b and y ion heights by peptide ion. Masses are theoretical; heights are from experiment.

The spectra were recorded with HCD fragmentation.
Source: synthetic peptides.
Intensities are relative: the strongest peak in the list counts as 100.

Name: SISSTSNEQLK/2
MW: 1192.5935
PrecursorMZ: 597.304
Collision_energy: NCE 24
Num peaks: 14
147.113 3 y1
201.123 31 b2
260.197 2 y2
288.155 9 b3
388.255 1 y3
410.214 2 y7 2+
497.246 11 y9 2+
517.298 2 y4
553.788 1 y10 2+
631.341 4 y5
718.373 14 y6
819.421 13 y7
906.453 17 y8
993.485 100 y9

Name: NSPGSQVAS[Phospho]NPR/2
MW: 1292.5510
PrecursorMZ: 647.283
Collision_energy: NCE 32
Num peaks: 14
175.119 7 y1
202.082 13 b2
272.172 17 y2
299.135 4 b3
386.215 8 y3
546.745 100 y10 2+
553.213 7 y4
590.261 10 y11 2+
624.250 9 y5
670.315 2 b7
723.319 11 y6
741.353 2 b8
938.409 8 y8
1092.483 19 y10

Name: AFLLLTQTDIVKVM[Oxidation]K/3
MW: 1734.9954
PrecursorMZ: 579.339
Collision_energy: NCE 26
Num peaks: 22
147.113 5 y1
219.113 56 b2
261.159 2 y4 2+
294.148 2 y2
332.197 43 b3
393.217 2 y3
424.749 2 y7 2+
445.281 15 b4
475.273 2 y8 2+
521.312 8 y4
539.302 14 y9 2+
589.826 57 y10 2+
620.380 6 y5
646.368 99 y11 2+
702.910 100 y12 2+
733.464 2 y6
759.452 82 y13 2+
832.986 2 y14 2+
848.491 5 y7
949.539 15 y8
1077.597 3 y9
1178.645 8 y10

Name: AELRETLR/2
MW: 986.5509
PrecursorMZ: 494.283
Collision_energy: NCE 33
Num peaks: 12
175.119 46 y1
201.087 19 b2
288.203 7 y2
337.701 2 y5 2+
389.251 7 y3
394.243 100 y6 2+
458.764 4 y7 2+
470.272 3 b4
518.293 19 y4
599.315 3 b5
700.362 11 b6
813.446 15 b7

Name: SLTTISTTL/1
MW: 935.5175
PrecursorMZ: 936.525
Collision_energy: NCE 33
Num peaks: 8
201.123 100 b2
233.150 23 y2
302.171 54 b3
334.197 5 y3
403.219 54 b4
421.229 5 y4
516.303 15 b5
603.335 5 b6

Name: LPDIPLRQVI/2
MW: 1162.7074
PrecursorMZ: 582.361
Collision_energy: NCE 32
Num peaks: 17
132.102 2 y1
211.144 5 b2
326.171 47 b3
363.237 5 y6 2+
419.779 2 y7 2+
439.255 7 b4
467.279 3 b8 2+
515.330 3 y4
516.814 3 b9 2+
525.819 20 y9 2+
628.414 3 y5
725.467 100 y6
838.551 14 y7
933.552 1 b8
953.578 21 y8
1032.620 1 b9
1050.631 10 y9

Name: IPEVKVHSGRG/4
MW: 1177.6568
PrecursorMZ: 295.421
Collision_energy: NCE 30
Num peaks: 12
211.144 3 b2
257.130 39 y5 2+
289.162 13 y3
306.664 12 y6 2+
355.865 13 y10 3+
370.712 33 y7 2+
376.194 88 y4
420.246 19 y8 2+
484.767 14 y9 2+
513.253 100 y5
612.321 70 y6
740.416 22 y7

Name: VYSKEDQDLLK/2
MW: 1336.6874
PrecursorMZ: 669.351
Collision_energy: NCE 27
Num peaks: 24
147.113 27 y1
260.197 18 y2
263.139 30 b2
350.171 9 b3
373.281 16 y3
478.266 3 b4
483.214 5 b8 2+
488.308 4 y4
494.769 17 y8 2+
538.285 100 y9 2+
539.756 4 b9 2+
607.309 7 b5
616.366 14 y5
619.817 74 y10 2+
722.336 10 b6
731.393 18 y6
850.394 2 b7
860.436 39 y7
965.421 15 b8
988.531 14 y8
1075.563 61 y9
1078.505 12 b9
1191.589 10 b10
1238.626 4 y10

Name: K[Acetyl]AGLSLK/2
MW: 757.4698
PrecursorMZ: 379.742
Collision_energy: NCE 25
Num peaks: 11
147.113 32 y1
242.150 27 b2
260.197 13 y2
299.171 12 b3
347.229 17 y3
412.255 5 b4
460.313 5 y4
499.287 7 b5
517.334 100 y5
588.372 70 y6
612.372 2 b6